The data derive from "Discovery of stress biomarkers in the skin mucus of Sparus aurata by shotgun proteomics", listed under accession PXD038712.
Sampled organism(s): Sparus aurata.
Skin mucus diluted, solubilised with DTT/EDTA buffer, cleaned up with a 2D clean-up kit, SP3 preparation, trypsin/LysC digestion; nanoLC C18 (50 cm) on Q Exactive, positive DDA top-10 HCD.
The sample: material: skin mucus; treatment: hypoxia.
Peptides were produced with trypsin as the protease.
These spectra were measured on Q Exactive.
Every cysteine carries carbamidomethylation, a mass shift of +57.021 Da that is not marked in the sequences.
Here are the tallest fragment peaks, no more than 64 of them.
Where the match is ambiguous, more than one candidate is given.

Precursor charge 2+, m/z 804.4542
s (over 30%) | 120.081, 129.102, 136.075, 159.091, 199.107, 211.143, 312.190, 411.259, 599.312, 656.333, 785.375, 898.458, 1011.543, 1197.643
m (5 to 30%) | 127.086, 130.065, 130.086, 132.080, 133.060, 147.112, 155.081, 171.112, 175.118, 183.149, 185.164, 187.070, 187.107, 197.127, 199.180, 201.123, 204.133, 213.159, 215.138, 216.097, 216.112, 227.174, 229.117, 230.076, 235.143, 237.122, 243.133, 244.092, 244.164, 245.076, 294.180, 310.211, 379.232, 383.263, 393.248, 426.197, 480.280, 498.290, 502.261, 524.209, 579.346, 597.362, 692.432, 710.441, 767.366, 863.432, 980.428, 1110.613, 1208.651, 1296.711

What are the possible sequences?
TPLVSVLLEGPPNSGK (99%)

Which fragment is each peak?
* 147.112 = y(1)
* 204.133 = y(2)
* 502.261 = y(5)
* 599.312 = y(6)
* 656.333 = y(7)
* 785.375 = y(8)
* 898.458 = y(9)
* 1011.543 = y(10)
* 1110.613 = y(11)
* 1197.643 = y(12)
* 1296.711 = y(13)
* 199.107 = b(2)
* 312.190 = b(3)
* 411.259 = b(4)
* 498.290 = b(5)
* 597.362 = b(6)
* 710.441 = b(7)
* 129.102 = y(1)-H2O
* 130.086 = y(1)-NH3
* 187.107 = y(2)-NH3
* 767.366 = y(8)-H2O
* 294.180 = b(3)-H2O
* 393.248 = b(4)-H2O
* 480.280 = b(5)-H2O
* 579.346 = b(6)-H2O
* 692.432 = b(7)-H2O
* 171.112 = a(2)
* 383.263 = a(4)
* 127.086 = internal GP-CO
* 155.081 = internal GP
* 183.149 = internal PL-CO
* 185.164 = internal LV-CO
* 187.070 = internal EG
* 199.180 = internal LL-CO
* 211.143 = internal PL
* 213.159 = internal LV
* 215.138 = internal LE-CO
* 227.174 = internal LL
* 243.133 = internal LE
* 310.211 = internal PLV